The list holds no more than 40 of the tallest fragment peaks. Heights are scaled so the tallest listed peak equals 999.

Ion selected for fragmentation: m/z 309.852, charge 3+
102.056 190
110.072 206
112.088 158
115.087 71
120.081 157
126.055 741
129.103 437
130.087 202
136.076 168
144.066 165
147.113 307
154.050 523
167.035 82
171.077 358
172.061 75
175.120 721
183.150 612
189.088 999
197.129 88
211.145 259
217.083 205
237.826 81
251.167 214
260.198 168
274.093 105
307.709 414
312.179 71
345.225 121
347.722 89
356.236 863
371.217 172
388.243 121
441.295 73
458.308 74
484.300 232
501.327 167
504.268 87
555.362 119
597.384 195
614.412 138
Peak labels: y1 at 175.12, y3 at 388.24, y4 at 501.33, y4 2+ at 251.17, y5 at 614.41, y5 2+ at 307.71, y6 2+ at 356.24, y6 3+ at 237.83, b2 at 217.08, y3-NH3 at 371.22, y4-NH3 at 484.30, y5-NH3 at 597.38, y6-NH3 2+ at 347.72, a2 at 189.09, PL-CO internal at 183.15, PL internal at 211.15, E immonium at 102.06, R-NH3 immonium at 112.09
Leading candidate: SEPLIGRR
Posterior probability: 99%
Other possibilities: none found
Formula: C39H70N14O12
Intensity explained: 57%
Cleavages seen: 5 of 7
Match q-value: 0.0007
From protein: Fibronectin (FN1, Q28377)
Neutral mass: 926.534 Da

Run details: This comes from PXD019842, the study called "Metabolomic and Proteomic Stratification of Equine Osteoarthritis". The specimen is from Equus caballus. Conditions of this sample: material: synovial fluid; extract: ProteoMiner depleted. Enzyme used for proteolysis: trypsin. Measured on Q Exactive.